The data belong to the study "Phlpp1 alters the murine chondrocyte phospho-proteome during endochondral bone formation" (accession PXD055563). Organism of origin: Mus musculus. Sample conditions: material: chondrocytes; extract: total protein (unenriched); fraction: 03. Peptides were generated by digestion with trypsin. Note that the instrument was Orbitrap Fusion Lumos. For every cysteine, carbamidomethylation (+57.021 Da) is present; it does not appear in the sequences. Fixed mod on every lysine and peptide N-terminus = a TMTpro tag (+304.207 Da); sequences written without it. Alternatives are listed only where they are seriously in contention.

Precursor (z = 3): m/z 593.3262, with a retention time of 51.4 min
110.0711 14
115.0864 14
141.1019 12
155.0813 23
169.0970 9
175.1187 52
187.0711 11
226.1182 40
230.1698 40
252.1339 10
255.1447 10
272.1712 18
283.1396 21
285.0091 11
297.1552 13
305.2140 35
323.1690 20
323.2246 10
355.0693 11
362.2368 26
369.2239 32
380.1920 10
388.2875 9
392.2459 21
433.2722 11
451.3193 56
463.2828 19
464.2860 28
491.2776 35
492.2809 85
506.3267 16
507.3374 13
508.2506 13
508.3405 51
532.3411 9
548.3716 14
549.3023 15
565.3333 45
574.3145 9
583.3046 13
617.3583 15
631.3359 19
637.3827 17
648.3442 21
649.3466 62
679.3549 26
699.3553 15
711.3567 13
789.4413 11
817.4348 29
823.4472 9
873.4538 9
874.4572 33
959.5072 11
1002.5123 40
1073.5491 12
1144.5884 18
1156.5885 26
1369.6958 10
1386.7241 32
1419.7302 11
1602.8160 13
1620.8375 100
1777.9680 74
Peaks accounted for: y1 +R = 175.12, y5 = 679.35, y12 = 1386.72, b1 +S = 392.25, b3 +PQ = 617.36, y4-NH3^2+ = 283.14, y8-NH3 = 1002.51, y9-NH3 = 1073.55, y10-NH3 = 1144.59, y12-NH3 = 1369.70, p = 1777.97, whole tag = 305.21
Putative peptide: SPQAAPSRPFPYR - leaning, 80%; SPQAAPSRPFYPR - doubtful, 10%
These differ by one swap of neighbours.
Precursor neutral mass: 1776.957 Da
Likely also present: GETGPAGPQGAPGPAGEEGK, 4+, precursor 593.81. Ions: y1 = 451.32, b2 = 491.28, y2 = 508.34, y3 = 637.38, b4 = 649.35, b6 = 817.43, y5 = 823.45, b7 = 874.46, b10 = 1156.59